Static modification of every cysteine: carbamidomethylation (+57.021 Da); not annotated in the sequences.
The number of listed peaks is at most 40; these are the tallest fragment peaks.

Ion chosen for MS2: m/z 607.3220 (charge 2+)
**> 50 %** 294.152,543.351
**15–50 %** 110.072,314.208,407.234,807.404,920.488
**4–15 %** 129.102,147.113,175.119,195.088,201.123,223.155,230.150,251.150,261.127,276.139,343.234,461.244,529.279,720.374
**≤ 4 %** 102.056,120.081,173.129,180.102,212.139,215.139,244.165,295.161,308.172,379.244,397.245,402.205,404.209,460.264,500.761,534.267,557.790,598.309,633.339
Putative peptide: VGHISSVLMDR
Est. probability: 0.99
Calculated mass: 1212.6285 Da; Error: +0.8 ppm; Explained intensity: 55%; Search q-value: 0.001
Identified fragments:
175.119	y1
534.267	y4
633.339	y5
720.374	y6
807.404	y7
404.209	y7²⁺
920.488	y8
529.279	y9²⁺
557.790	y10²⁺
294.152	b3
407.234	b4
308.172	y5-H2O²⁺
129.102	a2
379.244	a4
598.309	prec-H2O²⁺
173.129	int IS-CO
195.088	int GH
201.123	int IS
223.155	int HI-CO
251.150	int HI
110.072	imm(H)

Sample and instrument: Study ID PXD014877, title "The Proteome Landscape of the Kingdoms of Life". A survey of the proteomes of about 100 taxonomically diverse organisms from all kingdoms of life (bacteria, archaea, protists, fungi, plants, animals), measured with one standardized workflow using a microstructured chromatography column. Eukaryotic digests were split into 8 high-pH reversed-phase fractions, while prokaryotes were measured as single runs. The data are used to compare proteome composition across species and to train peptide property prediction. The sample: organism: Gallus gallus; fraction: high-pH fraction 7. Proteolytic enzyme: trypsin. The measurements used Q Exactive as the mass spectrometer and HCD for fragmentation.